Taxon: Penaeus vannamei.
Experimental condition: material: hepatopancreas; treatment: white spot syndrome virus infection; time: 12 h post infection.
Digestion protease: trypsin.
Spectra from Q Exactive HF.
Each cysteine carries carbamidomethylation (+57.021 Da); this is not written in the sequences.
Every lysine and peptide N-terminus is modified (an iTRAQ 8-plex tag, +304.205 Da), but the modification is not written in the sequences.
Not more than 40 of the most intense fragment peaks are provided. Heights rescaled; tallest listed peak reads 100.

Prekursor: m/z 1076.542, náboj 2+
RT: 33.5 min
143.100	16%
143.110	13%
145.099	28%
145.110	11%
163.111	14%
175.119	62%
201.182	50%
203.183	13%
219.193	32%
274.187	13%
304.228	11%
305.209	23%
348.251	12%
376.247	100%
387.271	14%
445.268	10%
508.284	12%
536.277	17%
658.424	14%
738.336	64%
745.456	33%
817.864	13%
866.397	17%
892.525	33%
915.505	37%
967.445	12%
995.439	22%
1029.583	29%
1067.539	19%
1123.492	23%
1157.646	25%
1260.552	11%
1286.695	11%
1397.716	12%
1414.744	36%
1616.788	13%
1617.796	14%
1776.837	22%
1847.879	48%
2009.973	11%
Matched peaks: {"y1 +R": 175.119, "y2 +V": 274.187, "y3 +I": 387.271, "y6 +GTL": 658.424, "y7 +S": 745.456, "y8 +F": 892.525, "y9 +H": 1029.583, "y10 +Q": 1157.646, "y11 +E": 1286.695, "y12 +Q": 1414.744, "y14 +SD": 1616.788, "y15 +C": 1776.837, "b1 +A": 376.247, "b2 +C": 536.277, "b4 +SD": 738.336, "b5 +Q": 866.397, "b6 +E": 995.439, "b7 +Q": 1123.492, "b8 +H": 1260.552, "y12-NH3": 1397.716, "b12-H2O 2+": 817.864, "a1": 348.251, "a2": 508.284, "a6": 967.445, "precursor-H2O 2+": 1067.539, "y14 isotope": 1617.796}
Peptide call: ACSDQEQHFSGTLIVR (0.99)
Formula: C84[13C]7H146N27[15N]O30S | Matched intensity: 67% | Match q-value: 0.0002 | Measured neutral mass: 2151.069 Da | Stretches of unproven order: S3-D4, G11-L13